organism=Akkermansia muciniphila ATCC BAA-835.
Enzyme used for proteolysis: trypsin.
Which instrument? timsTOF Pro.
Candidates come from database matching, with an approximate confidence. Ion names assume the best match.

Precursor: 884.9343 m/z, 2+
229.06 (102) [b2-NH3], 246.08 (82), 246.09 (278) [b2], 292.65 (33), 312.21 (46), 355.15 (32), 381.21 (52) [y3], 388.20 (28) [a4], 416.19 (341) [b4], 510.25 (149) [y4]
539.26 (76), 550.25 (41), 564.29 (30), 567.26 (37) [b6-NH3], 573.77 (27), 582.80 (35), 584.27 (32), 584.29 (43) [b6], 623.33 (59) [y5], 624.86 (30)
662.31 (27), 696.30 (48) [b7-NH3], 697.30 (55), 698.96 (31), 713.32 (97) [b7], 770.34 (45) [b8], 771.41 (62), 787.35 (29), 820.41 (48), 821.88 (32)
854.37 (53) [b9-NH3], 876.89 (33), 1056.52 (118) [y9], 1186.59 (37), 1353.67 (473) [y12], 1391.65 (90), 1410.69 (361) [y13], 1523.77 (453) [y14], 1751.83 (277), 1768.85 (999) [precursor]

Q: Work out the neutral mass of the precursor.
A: 1767.854 Da, the result of (m/z minus 1.00728) times 2.

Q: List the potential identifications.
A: MNIGPAEGTQFIESFK (99%)

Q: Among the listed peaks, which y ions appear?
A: y3, y4, y5, y9, y12, y13 and y14.

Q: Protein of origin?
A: Triosephosphate isomerase (tpiA, B2UP29), residues 13 to 28.

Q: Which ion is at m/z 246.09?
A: m/z 246.09 is assigned as b2, that is, the first 2 residues (MN), charge 1+.

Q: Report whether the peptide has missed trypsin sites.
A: No missed cleavages.